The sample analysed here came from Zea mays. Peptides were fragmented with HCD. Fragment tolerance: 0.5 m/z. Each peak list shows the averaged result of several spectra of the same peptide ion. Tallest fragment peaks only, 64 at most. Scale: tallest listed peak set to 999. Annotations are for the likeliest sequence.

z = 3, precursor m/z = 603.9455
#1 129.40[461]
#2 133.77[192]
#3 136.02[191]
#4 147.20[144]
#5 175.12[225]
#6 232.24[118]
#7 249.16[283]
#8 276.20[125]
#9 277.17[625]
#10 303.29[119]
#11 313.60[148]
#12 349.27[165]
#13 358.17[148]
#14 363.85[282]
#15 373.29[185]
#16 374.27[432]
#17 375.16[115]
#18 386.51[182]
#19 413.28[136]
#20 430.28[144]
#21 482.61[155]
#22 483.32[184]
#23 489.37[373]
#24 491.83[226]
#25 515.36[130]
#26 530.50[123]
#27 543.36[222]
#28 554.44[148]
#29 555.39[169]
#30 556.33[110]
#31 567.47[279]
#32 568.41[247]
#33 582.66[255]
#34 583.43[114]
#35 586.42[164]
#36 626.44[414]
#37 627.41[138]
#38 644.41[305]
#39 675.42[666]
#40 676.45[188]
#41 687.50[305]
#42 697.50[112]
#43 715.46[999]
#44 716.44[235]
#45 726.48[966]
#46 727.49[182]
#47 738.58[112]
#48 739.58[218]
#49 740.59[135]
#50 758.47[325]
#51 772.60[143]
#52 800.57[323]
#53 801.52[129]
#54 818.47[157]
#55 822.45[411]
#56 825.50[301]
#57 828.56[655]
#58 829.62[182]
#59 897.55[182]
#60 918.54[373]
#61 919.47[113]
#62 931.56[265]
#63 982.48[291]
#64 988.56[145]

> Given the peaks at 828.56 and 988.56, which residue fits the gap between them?
Taking the difference yields 160.00, in agreement with cysteine (C) with carbamidomethylation, residue mass 160.03.

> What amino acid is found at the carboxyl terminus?
Arginine [R].

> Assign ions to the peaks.
y1 +R: 175.12
y2 +G: 232.24
y3 +A: 303.29
y4 +A: 374.27
y5 +D: 489.37
y7 +AD: 675.42
y8 +M[Oxidation]: 822.45
y9 +C[Carbamidomethyl]: 982.48
y9(2+): 491.83
b3 +RTD: 373.29
b4 +G: 430.28
b5 +L: 543.36
b6 +T: 644.41
b7 +A: 715.46
b8 +L: 828.56
b9 +C[Carbamidomethyl]: 988.56
b4-17: 413.28
b6-18: 626.44
b7-18: 697.50
a5: 515.36
a7: 687.50
b16(2+) or y16-18(2+): 818.47
y4 isotope: 375.16
y7 isotope: 676.45
b7 isotope: 716.44
b8 isotope: 829.62

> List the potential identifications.
RTDGLTALC[Carbamidomethyl]M[Oxidation]ADDAAGR - secure, 99%

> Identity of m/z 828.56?
The m/z 828.56 peak is b8, meaning the first 8 residues (RTDGLTAL), charge 1+.

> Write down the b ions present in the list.
b3, b4, b5, b6, b7, b8 and b9.